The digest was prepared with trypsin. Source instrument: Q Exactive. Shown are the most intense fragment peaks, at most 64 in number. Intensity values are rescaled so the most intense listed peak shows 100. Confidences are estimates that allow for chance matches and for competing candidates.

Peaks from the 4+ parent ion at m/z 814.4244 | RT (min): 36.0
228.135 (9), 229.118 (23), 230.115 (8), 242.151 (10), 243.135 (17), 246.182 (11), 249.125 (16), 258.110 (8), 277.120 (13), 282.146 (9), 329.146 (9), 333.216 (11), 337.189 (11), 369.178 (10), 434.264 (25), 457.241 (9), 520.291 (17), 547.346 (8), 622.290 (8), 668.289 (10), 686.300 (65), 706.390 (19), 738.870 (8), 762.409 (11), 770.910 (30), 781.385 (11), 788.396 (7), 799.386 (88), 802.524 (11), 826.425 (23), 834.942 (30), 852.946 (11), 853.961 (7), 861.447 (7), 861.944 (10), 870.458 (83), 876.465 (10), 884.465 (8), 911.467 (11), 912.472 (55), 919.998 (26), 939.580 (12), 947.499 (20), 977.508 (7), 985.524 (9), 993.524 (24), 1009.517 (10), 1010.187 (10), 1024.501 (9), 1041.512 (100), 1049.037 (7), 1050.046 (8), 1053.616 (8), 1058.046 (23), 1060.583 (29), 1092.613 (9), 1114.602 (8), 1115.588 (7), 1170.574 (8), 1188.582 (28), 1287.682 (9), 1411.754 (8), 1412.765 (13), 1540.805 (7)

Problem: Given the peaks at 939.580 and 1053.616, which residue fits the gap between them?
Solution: They sit 114.036 apart, and that matches asparagine (N) (residue mass 114.043).

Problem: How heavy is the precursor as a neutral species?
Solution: From (m/z − 1.00728) × 4 we get 3253.668 Da.

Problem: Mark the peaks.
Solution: 246.182 (y(2)), 333.216 (y(3)), 434.264 (y(4)), 547.346 (y(5)), 802.524 (y(7)), 939.580 (y(8)), 1053.616 (y(9)), 1411.754 (y(12)), 706.390 (y(12)(2+)), 1540.805 (y(13)), 770.910 (y(13)(2+)), 834.942 (y(14)(2+)), 870.458 (y(15)(2+)), 919.998 (y(16)(2+)), 993.524 (y(17)(2+)), 1058.046 (y(18)(2+)), 1114.602 (y(19)(2+)), 1009.517 (y(27)(3+)), 229.118 (b(2)), 799.386 (b(8)), 762.409 (y(13)-NH3(2+)), 826.425 (y(14)-NH3(2+)), 861.447 (y(15)-H2O(2+)), 861.944 (y(15)-NH3(2+)), 911.467 (y(16)-NH3(2+)), 1049.037 (y(18)-H2O(2+)), 781.385 (b(8)-H2O), 230.115 (internal QE-CO), 243.135 (internal IE), 249.125 (internal EF-CO), 258.110 (internal QE), 277.120 (internal EF), 282.146 (internal PPS), 329.146 (internal AQE), 369.178 (internal PPSS), 1412.765 (y(12) isotope)

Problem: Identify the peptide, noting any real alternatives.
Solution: EVPPSSTTDLIEFVAQETEQNHRVITSVK
How sure: 99%
Could also be: none found

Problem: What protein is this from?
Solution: Uncharacterized protein (NITMOv2_4475, A0A0K2GIZ3), residues 112 to 140.

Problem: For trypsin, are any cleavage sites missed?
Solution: The missed-cleavage count is 1, with no cut after R23.